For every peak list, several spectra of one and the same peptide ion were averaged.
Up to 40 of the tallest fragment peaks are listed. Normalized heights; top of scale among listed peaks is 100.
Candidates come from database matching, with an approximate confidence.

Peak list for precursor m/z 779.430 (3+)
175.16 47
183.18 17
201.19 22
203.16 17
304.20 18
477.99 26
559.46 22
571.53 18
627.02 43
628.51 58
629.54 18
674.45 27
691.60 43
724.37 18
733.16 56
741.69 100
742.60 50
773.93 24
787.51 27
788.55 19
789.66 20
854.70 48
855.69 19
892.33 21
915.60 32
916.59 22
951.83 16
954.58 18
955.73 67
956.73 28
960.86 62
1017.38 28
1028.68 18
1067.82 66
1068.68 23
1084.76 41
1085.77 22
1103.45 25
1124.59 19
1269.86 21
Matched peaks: y1 175.16, y3^2 201.19, y5 628.51, y6 741.69, y7 854.70, y8 955.73, y9 1084.76, y11 1269.86, y15^2 892.33, y16^2 960.86, y17^2 1017.38, y18^2 1067.82, y19^2 1103.45, b2 203.16, b3 304.20, b8 954.58, b8^2 477.99, b10 1124.59, b11^2 627.02, b12^2 691.60, y16-18^2 951.83, b13-18^2 733.16, b14-18^2 789.66, y5 iso1 629.54, y6 iso1 742.60, y7 iso1 855.69, y8 iso1 956.73, y9 iso1 1085.77
Best hit: MATLHRDELGQETLLNLLLR [0.99]
Modifications: none; Molecular formula: C101H174N30O31S; Monoisotopic mass: 2335.2682 Da; Matched intensity: 79%; Order not shown by the fragments: R6-E8, N16-L17

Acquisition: Biological source: Zea mays. Fragmentation: HCD. Fragment masses are of low resolution, good to about 0.5 m/z.